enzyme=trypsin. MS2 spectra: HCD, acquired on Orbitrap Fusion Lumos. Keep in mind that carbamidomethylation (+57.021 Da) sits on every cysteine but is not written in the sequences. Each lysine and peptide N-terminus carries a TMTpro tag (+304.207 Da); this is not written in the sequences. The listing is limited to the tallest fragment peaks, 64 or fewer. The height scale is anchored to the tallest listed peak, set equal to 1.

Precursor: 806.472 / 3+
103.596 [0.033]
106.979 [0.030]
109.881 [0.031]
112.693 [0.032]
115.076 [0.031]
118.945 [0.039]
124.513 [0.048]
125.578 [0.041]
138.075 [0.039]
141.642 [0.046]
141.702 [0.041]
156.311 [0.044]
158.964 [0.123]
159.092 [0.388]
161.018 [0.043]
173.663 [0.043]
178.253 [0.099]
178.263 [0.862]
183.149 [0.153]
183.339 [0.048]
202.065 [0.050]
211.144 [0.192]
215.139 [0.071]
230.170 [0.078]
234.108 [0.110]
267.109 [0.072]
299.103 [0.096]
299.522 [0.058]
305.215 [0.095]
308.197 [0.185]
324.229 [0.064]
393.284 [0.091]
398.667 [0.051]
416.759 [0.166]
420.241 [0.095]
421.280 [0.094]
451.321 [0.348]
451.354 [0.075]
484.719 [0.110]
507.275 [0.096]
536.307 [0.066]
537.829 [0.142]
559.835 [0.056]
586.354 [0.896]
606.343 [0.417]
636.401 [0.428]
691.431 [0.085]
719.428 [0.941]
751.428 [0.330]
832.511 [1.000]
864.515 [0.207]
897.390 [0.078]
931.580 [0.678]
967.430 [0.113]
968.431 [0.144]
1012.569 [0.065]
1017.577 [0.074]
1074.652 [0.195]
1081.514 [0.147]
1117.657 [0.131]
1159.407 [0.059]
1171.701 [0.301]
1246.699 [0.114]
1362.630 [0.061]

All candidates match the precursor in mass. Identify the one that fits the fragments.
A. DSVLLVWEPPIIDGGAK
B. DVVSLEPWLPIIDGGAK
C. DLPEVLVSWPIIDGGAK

(A)
Ion matches (b and y): 16 for A, 7 for B and 7 for C.

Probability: 0.99
Fragment annotation: 159.092 imm. W, 183.149 int. PI-CO, 211.144 int. PI, 305.215 intact tag, 308.197 int. PPI, 324.229 int. PII, 420.241 b1, 421.280 int. PPII, 451.321 y1, 507.275 b2, 536.307 int. PPIID, 537.829 y8^2, 586.354 y9^2, 606.343 b3, 636.401 y4, 691.431 a4, 719.428 b4, 751.428 y5, 832.511 b5, 864.515 y6, 931.580 b6, 1074.652 y8, 1117.657 b7, 1171.701 y9, 1246.699 b8